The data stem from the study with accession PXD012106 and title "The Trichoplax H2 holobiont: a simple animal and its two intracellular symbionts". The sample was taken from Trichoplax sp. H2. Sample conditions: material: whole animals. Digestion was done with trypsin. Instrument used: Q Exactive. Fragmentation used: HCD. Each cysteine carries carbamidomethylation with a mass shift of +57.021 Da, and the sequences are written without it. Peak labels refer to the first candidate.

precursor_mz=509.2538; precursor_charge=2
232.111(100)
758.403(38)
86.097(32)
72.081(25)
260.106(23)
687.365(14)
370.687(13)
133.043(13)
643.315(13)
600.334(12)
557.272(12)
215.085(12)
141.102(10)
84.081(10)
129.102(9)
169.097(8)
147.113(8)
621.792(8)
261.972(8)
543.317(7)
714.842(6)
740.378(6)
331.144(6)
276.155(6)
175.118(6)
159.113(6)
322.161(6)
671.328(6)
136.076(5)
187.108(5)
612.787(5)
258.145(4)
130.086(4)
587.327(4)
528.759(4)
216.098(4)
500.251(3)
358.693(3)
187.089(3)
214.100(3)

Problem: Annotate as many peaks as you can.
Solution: {"147.113": "y1 +K", "276.155": "y2 +E", "543.317": "y5 +PGI", "600.334": "y6 +G", "687.365": "y7 +S", "758.403": "y8 +A", "260.106": "b2 +CV", "331.144": "b3 +A", "129.102": "y1-H2O", "130.086": "y1-NH3", "258.145": "y2-H2O", "133.043": "a1", "232.111": "a2", "500.251": "p-H2O^2", "216.098": "internal ASG", "72.081": "Imm-V", "84.081": "Imm-K-NH3", "86.097": "Imm-L/I"}

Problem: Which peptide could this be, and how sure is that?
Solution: CVASGPGIEK (0.99)

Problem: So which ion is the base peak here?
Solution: The signal at m/z 232.111 corresponds to a2, namely the first 2 residues (CV), charge 1+, minus CO.

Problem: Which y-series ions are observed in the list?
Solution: y1, y2, y5, y6, y7 and y8.

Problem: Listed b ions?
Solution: b2 and b3.